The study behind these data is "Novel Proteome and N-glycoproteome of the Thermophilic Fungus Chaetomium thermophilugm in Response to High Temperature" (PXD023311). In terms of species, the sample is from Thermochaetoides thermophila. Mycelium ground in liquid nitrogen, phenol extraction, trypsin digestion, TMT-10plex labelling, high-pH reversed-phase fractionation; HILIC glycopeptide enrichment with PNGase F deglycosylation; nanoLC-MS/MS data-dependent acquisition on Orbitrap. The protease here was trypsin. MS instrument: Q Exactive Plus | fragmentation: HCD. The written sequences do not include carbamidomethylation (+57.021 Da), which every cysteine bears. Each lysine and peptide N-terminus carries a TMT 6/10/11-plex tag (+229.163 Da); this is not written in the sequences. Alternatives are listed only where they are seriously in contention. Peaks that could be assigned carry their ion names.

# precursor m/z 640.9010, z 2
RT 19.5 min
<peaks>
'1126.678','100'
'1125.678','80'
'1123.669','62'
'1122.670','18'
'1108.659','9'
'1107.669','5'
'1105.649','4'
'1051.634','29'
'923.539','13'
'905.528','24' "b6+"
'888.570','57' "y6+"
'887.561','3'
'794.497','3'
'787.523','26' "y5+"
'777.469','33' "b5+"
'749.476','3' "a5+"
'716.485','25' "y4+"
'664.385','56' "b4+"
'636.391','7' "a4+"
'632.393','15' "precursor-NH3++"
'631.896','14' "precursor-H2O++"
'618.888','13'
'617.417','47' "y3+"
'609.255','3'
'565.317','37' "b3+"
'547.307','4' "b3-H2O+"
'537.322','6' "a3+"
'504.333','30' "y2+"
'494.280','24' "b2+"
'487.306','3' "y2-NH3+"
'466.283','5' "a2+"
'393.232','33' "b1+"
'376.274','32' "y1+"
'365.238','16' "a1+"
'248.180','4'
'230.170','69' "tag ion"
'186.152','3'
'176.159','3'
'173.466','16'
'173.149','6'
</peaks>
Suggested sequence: YTAVLQK
Chance of being right: 99%
Could also be: none found
Elemental formula: C54[13C]8H103N11[15N]2O15; Calculated mass: 1279.7906 Da; Precursor error: -2.4 ppm; Matched intensity: 60%; Protein: glutamate--tRNA ligase (CTHT_0024950, G0S5P0); Residues: 432-438; Order not fixed by the main ion series: none